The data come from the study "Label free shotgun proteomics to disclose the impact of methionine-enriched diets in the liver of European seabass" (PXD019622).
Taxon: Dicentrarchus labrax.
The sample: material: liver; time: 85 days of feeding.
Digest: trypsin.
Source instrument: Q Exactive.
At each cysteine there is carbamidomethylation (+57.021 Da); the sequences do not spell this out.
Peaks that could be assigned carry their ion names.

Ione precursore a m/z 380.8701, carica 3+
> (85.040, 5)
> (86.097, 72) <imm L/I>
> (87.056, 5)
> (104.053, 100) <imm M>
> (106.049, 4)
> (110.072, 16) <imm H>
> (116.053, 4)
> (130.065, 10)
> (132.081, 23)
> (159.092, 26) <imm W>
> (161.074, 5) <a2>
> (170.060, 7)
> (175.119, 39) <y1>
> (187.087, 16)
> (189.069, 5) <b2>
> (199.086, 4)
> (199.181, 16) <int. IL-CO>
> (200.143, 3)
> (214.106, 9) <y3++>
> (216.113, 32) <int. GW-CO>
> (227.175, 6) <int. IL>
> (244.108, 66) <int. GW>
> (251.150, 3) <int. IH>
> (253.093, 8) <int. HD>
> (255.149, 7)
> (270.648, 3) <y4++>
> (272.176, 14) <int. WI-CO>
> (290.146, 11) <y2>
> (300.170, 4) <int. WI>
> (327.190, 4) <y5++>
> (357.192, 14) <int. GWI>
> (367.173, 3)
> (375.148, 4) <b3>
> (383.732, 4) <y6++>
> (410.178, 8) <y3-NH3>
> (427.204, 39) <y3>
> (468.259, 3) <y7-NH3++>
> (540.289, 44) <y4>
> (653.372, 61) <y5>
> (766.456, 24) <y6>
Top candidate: MGWILIHDR
Confidence: almost certain
PTMs: none
Elemental formula: C52H81N15O12S
Cleavages seen: 7 of 8
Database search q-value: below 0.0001
Residues whose order the peaks leave open: M1-G2